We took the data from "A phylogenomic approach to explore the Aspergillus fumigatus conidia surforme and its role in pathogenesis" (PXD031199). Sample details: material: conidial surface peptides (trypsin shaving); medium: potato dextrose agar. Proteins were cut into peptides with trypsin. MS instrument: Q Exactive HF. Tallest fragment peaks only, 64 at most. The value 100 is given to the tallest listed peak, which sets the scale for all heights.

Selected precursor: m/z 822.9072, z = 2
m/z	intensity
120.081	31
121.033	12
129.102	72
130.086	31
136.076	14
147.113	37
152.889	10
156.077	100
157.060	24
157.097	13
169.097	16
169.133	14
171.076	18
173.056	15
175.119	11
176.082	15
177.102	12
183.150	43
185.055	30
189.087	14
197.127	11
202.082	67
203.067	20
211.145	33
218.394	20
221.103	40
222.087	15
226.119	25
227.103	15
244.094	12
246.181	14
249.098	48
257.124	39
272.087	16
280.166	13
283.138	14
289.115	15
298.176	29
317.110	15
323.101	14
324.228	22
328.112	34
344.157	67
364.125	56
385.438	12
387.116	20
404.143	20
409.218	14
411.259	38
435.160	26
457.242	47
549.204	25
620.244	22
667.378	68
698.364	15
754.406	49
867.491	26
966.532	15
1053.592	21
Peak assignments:
  156.077 y1
  667.378 y6
  202.082 b2
  344.157 y3
  754.406 y7
  457.242 y4
  257.124 y2
  411.259 int. ISPI
  185.055 b2-NH3
  298.176 int. ISP
  867.491 y8
  324.228 int. PII
  1053.592 y10
  404.143 b4
  387.116 b4-NH3
  272.087 b3-NH3
  317.110 int. NSD
  289.115 b3
  280.166 int. ISP-H2O
Possible peptides: {"SNSDSTSVISPIISTH": 0.99}
Theoretical neutral mass: 1643.8002 Da
Mass error: -0.2 ppm
Share of listed intensity explained: 44%
Backbone bonds with an ion: 11 of 15
Observed mass: 1643.800 Da
Cleavage: one end was not made by the enzyme